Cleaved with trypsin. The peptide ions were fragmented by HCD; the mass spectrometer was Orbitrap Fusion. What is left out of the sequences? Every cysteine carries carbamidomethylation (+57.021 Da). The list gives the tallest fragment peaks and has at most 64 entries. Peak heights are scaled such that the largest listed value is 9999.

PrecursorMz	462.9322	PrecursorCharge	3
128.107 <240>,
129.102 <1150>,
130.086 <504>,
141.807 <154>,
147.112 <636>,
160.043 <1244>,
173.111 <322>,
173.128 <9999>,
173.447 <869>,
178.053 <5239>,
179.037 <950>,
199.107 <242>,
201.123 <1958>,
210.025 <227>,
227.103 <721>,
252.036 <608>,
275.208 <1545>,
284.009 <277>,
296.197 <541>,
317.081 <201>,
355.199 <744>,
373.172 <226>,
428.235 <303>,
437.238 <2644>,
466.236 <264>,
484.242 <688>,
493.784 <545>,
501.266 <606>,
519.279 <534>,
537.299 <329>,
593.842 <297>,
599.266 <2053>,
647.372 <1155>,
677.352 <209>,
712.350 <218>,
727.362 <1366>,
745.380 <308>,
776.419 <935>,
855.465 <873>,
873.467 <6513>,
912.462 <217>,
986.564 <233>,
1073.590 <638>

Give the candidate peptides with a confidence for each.
SLLSLPEKEDKK
Reliability: almost certain, 99%

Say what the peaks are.
173.128 [a2]; 873.467 [y7]; 437.238 [y7^2]; 599.266 [int PEKED]; 201.123 [b2]; 275.208 [y2]; 727.362 [int PEKEDK]; 647.372 [y5]; 129.102 [y1-18]; 776.419 [y6]; 855.465 [y7-18]; 355.199 [int PEK]; 227.103 [int PE]; 484.242 [int PEKE]; 1073.590 [y9]; 147.112 [y1]; 501.266 [y4-18]; 493.784 [y8^2]; 296.197 [b3-18]; 519.279 [y4]; 130.086 [y1-17]; 537.299 [y9^2]; 428.235 [y7-18^2]; 593.842 [y10^2]; 199.107 [int PE-28]; 986.564 [y8]; 373.172 [int KED]

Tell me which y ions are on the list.
y1, y2, y4, y5, y6, y7, y8, y9 and y10.